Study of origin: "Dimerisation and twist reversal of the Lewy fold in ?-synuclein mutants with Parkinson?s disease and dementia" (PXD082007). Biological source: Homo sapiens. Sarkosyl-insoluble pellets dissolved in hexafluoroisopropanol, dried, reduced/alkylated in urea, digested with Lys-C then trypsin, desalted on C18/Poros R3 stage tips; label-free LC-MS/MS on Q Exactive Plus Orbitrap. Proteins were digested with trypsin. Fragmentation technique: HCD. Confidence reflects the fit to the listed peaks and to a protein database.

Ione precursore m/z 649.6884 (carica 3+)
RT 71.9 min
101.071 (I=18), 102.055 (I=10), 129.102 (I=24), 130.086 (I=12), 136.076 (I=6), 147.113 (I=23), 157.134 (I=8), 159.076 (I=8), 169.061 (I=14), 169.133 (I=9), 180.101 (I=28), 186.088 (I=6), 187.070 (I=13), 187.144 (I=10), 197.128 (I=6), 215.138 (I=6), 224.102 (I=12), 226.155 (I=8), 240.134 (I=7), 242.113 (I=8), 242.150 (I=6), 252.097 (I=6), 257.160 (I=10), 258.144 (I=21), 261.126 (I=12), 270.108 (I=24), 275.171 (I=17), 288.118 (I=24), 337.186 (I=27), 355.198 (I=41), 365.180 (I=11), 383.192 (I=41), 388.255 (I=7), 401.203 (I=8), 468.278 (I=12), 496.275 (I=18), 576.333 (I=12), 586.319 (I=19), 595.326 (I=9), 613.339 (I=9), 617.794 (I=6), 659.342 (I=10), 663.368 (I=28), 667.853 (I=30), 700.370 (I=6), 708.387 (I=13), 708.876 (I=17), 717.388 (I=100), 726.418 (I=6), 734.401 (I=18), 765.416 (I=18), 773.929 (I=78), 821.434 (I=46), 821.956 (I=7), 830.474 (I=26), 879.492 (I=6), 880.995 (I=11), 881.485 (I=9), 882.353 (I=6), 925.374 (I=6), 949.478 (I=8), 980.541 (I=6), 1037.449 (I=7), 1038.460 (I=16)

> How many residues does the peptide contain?
It contains 18 residues.

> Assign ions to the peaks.
101.071: imm. Q; 102.055: a1+; 129.102: y1-H2O+; 130.086: y1-NH3+; 147.113: y1+; 159.076: a2+; 169.061: b2-H2O+; 187.070: b2+; 187.144: TL-CO internal; 197.128: TL-H2O internal; 215.138: TL internal; 242.150: LQ internal; 257.160: y2-H2O+; 258.144: y2-NH3+; 270.108: b3-H2O+; 275.171: y2+; 288.118: b3+; 383.192: b4-H2O+; 388.255: y3+; 401.203: b4+; 496.275: b5-H2O+; 576.333: y5+; 659.342: y12-NH3++; 663.368: y6+; 667.853: y12++; 708.387: y13-H2O++; 708.876: y13-NH3++; 717.388: y13++; 734.401: y7+; 765.416: y14-NH3++; 773.929: y14++; 821.434: y8+; 821.956: y15-NH3++; 830.474: y15++; 880.995: y16++; 980.541: b9-H2O+

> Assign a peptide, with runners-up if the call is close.
  EGTLIVRQTQSASSTLQK (99%)

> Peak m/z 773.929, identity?
m/z 773.929 is identified as y14++, representing the last 14 residues (IVRQTQSASSTLQK), charge 2+.

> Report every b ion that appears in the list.
b2, b3 and b4.

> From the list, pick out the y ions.
y1, y2, y3, y5, y6, y7, y8, y12, y13, y14, y15 and y16.